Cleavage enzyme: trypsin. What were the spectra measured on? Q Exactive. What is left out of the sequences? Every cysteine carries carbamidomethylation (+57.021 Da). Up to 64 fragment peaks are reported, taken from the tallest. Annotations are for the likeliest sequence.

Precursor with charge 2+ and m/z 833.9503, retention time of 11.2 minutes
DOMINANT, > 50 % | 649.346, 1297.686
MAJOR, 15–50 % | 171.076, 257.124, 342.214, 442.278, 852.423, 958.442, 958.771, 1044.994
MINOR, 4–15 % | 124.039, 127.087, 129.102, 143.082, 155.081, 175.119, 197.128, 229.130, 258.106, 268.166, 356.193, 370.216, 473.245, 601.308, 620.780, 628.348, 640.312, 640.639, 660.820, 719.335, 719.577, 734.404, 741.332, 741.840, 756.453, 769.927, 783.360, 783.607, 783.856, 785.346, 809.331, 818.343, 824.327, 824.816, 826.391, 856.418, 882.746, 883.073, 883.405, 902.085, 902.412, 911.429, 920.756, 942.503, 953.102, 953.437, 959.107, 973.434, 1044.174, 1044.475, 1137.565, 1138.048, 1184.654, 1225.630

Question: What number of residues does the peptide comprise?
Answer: Number of residues: 18.

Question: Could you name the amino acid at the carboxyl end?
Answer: Arginine, i.e. R.

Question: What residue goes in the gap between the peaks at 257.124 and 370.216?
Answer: The separation is 113.092, consistent with leucine or isoleucine (L/I) at residue mass 113.084.

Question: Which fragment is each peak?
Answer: 175.12 (y1); 442.28 (y4); 628.35 (y6); 942.50 (y9); 1184.65 (y12); 1297.69 (y13); 649.35 (y13++); 734.40 (y15++); 769.93 (y16++); 257.12 (b4); 370.22 (b5); 1225.63 (b14); 229.13 (a4); 342.21 (a5); 127.09 (internal PG-CO); 143.08 (internal AA); 155.08 (internal PG); 171.08 (internal P[Oxidation]G); 268.17 (internal PGL); 356.19 (internal P[Oxidation]GGK)

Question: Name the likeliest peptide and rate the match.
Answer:
#1 GAAGIP[Oxidation]GGKGEKGEPGLR [fairly confident]

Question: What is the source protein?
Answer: Collagen alpha-2(I) chain (COL1A2, P08123), residues 646 to 663.

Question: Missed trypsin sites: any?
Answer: 2 skipped, after K9 and K12.

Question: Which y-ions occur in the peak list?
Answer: y1, y4, y6, y9, y12, y13, y15 and y16.

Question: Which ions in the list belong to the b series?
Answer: b4, b5 and b14.